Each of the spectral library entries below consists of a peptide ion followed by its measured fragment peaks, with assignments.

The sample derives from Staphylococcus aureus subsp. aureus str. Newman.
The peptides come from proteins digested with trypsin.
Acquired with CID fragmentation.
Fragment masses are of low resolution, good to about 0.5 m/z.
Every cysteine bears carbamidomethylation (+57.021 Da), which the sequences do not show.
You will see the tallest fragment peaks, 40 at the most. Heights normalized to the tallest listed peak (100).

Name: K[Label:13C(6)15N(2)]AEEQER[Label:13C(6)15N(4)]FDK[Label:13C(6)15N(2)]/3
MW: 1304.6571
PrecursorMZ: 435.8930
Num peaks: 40
137.15 8 y1-H2O
155.09 3 y1
175.12 3
250.19 3
310.61 4
315.23 3
367.41 3
371.39 19
398.32 3
400.27 4 y3-NH3
411.48 3
412.34 5
417.41 15 y3
418.34 10
420.48 8 y6^2+
421.27 7
423.90 15
426.57 92
427.27 24
429.76 25
485.10 6
508.42 3
514.39 4
540.64 5
545.40 7
548.39 3
549.78 23 y8^2+
555.43 4
556.58 4
567.20 35 b9-H2O^2+
567.87 6
576.28 45 b9^2+
585.27 100 y9^2+
619.50 4
620.44 8
644.41 9
695.46 4
741.48 34
742.52 12
751.48 5
Probability correct: 0.99

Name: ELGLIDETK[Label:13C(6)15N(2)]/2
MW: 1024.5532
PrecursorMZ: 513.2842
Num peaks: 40
173.17 3
367.20 31
385.26 6 y3
392.15 4
395.22 44 b4-H2O
413.22 5 b4
449.94 4
455.08 5
469.49 5
475.61 4
478.33 3
480.21 32
482.17 4
483.47 4
484.39 4
485.45 4
494.68 4
495.34 25
496.33 9
498.22 4
499.32 7
500.31 59 y4
501.16 5 y4 isotope
504.07 20 precursor-H2O^2+
561.62 4
569.47 4
578.25 4
586.25 9
611.14 6
612.44 20
613.42 100 y5
623.48 4 b6-H2O
635.87 18
669.02 96
675.27 14
676.08 8
696.15 4
712.58 4
783.54 18 y7
853.42 5 b8-H2O
Probability correct: 0.99

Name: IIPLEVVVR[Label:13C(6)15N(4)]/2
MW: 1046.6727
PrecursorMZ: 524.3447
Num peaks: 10
199.10 6 a2
227.11 8 b2
411.21 100 y7^2+
482.46 1
515.51 1
611.31 2 y5
679.59 1
764.34 1 b7
820.67 3
821.57 45 y7
Probability correct: 0.99

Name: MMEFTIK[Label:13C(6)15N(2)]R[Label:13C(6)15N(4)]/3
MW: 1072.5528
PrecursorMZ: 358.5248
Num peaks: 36
104.02 1
185.18 1
187.06 3
227.15 2
235.08 4 a2
260.92 2
263.07 2 b2
301.24 1
314.29 1
316.19 5
317.15 4
330.23 2
331.30 1
336.79 5
338.30 1
340.12 5
341.16 3
342.47 28
343.58 1
346.17 4
346.98 2
348.65 1
349.39 4
352.06 7
352.94 1
397.25 11 y6-H2O^2+
399.31 10
400.30 4
406.19 28 y6^2+
433.55 2
439.09 1
462.72 4 y7-H2O^2+
471.74 100 y7^2+
480.46 1
498.72 2
682.53 1
Probability correct: 0.85

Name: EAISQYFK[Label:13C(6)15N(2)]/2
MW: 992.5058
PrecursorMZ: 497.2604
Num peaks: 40
155.17 12 y1
201.06 5 b2
219.07 6
247.13 5
268.12 18
296.14 26 b3-H2O
302.26 15 y2
365.23 4
383.15 16 b4-H2O
397.11 23
432.49 5
465.30 40 y3
469.16 8
475.92 6
479.35 36
480.24 5
484.77 5
488.10 75 precursor-H2O^2+
488.96 12
511.35 9 b5-H2O
545.38 5
565.90 5
570.69 4
587.41 8
593.38 24 y4
652.20 13
653.31 5
660.48 7
662.51 5 y5-H2O
663.38 10 y5-NH3
674.36 31 b6-H2O
679.59 12
680.44 100 y5
731.48 5
746.53 15
747.49 7
793.58 13 y6
807.48 10
820.87 9
821.58 40
Probability correct: 0.99

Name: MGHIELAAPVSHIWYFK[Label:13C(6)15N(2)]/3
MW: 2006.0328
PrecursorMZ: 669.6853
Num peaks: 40
282.25 12
326.08 13 b3
439.18 7 b4
554.87 9
568.54 9
576.51 20
592.91 57 y9^2+
595.34 7
607.13 100 y15^3+
626.09 13 y16^3+
628.61 20 y10^2+
635.46 7
651.50 28 y4
653.62 9
657.91 24
719.26 9
720.18 19
742.52 7
752.40 17 b7
758.19 7
764.40 11 y5
776.10 18 y13-H2O^2+
784.88 29 y13^2+
785.52 18
823.40 32 b8
824.44 10 b8 isotope
840.29 9
841.35 25 y14^2+
842.02 12
853.72 13 b15^2+
890.32 12
890.98 24
891.58 18
901.67 9 y6 or y15-NH3^2+
926.86 10 b16^2+
927.57 8
938.83 9 y16^2+
988.58 17 y7
1184.75 15 y9
1185.70 10 y9 isotope
Probability correct: 0.99